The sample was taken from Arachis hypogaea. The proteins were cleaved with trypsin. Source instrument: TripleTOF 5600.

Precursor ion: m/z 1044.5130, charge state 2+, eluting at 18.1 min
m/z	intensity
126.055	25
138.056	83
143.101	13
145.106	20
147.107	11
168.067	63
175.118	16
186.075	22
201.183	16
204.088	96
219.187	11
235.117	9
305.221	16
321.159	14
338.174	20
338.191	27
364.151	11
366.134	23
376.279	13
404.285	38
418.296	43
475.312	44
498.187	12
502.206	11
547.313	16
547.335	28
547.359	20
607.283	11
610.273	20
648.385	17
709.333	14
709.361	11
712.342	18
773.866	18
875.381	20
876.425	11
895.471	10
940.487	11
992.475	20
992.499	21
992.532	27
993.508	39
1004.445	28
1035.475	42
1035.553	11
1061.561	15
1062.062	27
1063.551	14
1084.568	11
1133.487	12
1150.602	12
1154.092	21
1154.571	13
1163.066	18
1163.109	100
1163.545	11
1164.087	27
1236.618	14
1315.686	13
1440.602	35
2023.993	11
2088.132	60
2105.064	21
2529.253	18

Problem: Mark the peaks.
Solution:
* 175.118 = y1 +R
* 875.381 = y7
* 1004.445 = y8 +E
* 1133.487 = y9 +E
* 1440.602 = y12 +SGY
* 418.296 = b1 +(+304.21)-L
* 547.335 = b2 +E
* 648.385 = b3 +T
* 321.159 = y2-NH3
* 607.283 = y5-H2O
* 1035.475 = precursor-H2O++

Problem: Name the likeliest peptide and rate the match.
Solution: (+304.21)-LETSGYEEYSGTEYR - 99%

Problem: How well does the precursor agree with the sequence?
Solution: Computed m/z 1044.4892, giving +22.8 ppm error.

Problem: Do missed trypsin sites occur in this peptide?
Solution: None present.

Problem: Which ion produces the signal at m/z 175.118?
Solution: The peak at m/z 175.118 is assigned to y1, which represents the last residue (R), charge 1+.

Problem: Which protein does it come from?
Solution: DUF5110 domain-containing protein (Ahy_Scaffold1g107315, A0A444WVB5), residues 842 to 856.